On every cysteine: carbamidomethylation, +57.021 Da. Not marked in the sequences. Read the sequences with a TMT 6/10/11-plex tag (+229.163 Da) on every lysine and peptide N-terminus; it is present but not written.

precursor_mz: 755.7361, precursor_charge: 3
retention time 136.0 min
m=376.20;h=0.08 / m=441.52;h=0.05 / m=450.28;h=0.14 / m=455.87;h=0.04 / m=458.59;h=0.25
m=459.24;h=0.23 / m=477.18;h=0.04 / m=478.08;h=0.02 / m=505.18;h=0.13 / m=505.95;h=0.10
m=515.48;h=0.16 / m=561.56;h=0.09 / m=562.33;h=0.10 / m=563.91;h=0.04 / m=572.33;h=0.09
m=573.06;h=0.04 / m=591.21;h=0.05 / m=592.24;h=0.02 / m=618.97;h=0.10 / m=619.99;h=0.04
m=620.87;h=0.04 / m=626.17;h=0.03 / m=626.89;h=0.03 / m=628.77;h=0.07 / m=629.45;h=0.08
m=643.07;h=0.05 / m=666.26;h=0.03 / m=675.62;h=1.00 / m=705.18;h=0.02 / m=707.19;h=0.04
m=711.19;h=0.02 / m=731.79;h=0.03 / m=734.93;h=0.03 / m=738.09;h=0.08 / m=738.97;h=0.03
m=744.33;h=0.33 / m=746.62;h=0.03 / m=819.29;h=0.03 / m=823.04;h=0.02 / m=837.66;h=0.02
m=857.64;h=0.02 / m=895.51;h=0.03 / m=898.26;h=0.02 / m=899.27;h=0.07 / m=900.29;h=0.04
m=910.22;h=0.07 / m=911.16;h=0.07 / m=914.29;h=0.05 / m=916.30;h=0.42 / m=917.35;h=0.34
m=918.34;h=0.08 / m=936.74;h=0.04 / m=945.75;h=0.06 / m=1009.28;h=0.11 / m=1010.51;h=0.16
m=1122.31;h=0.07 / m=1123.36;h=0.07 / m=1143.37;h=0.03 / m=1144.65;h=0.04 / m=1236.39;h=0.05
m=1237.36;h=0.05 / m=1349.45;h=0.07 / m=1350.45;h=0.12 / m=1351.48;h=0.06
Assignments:
y1 376.20
y6++ 458.59
y2 477.18
b7++ 505.18
y7++ 515.48
b8++ 561.56
y8++ 572.33
y3 591.21
y3 isotope 592.24
b9++ 618.97
b10-H3PO4++ 626.17
y9++ 628.77
b10++ 675.62
y4 705.18
b12-H3PO4++ 731.79
y11++ 734.93
y5 819.29
y6-H2O 898.26
y6-NH3 899.27
y6-NH3 isotope 900.29
b6 910.22
y6 916.30
b7 1009.28
b8 1122.31
y8 1143.37
b9 1236.39
b10 1349.45
ID: DGS(+79.97)IDLVINLPNNNTK (prob. 99%)
Calculated mass: 2264.1819 Da
Error: +2.0 ppm
Protein: Carbamoyl-phosphate synthase [ammonia], mitochondrial (Cps1, Q8C196)
Species: Mus musculus
Observed mass: 2264.186 Da
Residues the ladder does not order: D1-D5

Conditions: The sample analysed here came from Mus musculus. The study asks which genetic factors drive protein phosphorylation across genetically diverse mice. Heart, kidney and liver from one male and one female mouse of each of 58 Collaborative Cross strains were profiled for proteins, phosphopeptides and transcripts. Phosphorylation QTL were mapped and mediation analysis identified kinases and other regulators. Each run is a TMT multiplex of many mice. Conditions of this sample: strain: Collaborative Cross strains (mixed in multiplex); material: liver; treatment: fasted 6 hours; extract: Fe-NTA phosphopeptide enrichment; multiplexed samples: male and female mice of 58 Collaborative Cross strains plus pooled reference. The protease used was trypsin. Fragmentation was carried out by CID. Low-resolution MS/MS; allow 0.5 m/z on fragment masses.